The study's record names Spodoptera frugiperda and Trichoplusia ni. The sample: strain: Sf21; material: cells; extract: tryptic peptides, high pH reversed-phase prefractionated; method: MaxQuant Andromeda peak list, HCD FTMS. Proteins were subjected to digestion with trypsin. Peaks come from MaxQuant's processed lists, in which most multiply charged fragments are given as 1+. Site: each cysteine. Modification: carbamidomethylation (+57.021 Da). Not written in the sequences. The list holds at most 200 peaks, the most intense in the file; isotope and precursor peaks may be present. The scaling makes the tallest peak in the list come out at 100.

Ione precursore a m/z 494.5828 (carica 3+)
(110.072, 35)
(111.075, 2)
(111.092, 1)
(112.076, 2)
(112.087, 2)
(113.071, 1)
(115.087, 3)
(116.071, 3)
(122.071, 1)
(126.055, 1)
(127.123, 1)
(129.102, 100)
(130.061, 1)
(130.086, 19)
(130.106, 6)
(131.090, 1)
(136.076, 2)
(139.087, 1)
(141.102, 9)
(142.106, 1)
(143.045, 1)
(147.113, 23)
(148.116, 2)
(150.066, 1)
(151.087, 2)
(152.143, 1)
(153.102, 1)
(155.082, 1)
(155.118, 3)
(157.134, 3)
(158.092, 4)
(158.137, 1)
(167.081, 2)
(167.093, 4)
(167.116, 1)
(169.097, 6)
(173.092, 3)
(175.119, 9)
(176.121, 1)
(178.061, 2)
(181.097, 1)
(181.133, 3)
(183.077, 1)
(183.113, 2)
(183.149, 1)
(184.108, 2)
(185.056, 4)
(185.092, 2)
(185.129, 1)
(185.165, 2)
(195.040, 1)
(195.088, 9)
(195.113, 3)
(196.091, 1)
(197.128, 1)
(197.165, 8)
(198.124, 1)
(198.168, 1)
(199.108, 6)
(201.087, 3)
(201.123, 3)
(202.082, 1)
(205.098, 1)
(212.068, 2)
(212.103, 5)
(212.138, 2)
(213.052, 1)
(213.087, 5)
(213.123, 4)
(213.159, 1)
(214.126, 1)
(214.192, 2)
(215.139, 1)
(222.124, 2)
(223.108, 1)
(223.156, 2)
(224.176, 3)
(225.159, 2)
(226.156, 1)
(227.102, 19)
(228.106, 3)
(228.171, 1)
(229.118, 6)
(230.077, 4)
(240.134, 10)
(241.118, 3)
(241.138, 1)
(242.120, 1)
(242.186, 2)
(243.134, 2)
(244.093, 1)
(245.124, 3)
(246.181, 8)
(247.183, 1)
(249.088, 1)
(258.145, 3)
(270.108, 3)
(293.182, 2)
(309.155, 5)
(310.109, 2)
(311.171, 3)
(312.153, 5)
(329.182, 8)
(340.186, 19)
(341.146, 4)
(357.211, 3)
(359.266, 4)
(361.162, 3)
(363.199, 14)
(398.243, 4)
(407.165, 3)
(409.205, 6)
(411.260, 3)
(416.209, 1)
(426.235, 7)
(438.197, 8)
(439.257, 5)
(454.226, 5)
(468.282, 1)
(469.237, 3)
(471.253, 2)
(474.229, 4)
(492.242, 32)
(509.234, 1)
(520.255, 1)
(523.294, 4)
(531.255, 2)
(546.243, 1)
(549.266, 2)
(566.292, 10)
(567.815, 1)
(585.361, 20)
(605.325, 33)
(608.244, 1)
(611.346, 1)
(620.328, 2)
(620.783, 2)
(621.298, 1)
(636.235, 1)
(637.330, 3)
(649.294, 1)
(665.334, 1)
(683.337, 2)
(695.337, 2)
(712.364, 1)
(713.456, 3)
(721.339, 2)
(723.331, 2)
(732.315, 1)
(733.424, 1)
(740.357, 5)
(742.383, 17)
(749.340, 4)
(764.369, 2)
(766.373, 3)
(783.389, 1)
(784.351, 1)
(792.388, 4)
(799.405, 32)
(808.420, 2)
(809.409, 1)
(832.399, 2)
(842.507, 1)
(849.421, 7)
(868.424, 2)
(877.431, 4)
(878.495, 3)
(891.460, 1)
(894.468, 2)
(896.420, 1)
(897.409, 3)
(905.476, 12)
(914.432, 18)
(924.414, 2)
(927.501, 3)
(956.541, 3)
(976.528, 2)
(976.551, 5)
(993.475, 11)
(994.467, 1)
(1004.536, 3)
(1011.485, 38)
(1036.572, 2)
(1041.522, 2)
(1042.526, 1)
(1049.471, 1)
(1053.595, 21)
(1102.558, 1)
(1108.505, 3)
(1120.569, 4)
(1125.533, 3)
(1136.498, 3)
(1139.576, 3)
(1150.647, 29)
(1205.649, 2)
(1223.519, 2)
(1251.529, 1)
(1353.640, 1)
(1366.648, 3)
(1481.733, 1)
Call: KLDNPN[Deamidated]GHIETSR - very strong, 99%
Mods: deamidation on N6
Molecular formula: C61H100N20O23
Precursor error: -0.3 ppm
Explained intensity: 34%
Bond coverage: 11 of 12
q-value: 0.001
Taxon: Spodoptera frugiperda
Measured neutral mass: 1480.727 Da
Stretches of unproven order: T11-S12
Labelled peaks:
mz,ion
110.072,imm. H
111.075,imm. H M+1
112.087,imm. R-17
158.092,y1-17
175.119,y1
176.121,y1 M+1
214.192,a2
224.176,b2-18
225.159,b2-17
242.186,b2
245.124,y2-17
270.108,int(PN[Deamidated]G)
340.186,b3-17
357.211,b3
363.199,y3
407.165,int(PN[Deamidated]GH)
454.226,b4-17
471.253,b4
474.229,y4-18
492.242,y4
520.255,int(PN[Deamidated]GHI)
605.325,y5
620.783,y11^2+
649.294,int(PN[Deamidated]GHIE)
683.337,b6
712.364,a7
723.331,b7-17
740.357,b7
742.383,y6
799.405,y7
896.420,y8-18
897.409,y8-17
914.432,y8
993.475,y9-18
1011.485,y9
1108.505,y10-17
1125.533,y10
1223.519,y11-17
1353.640,y12
1481.733,precursor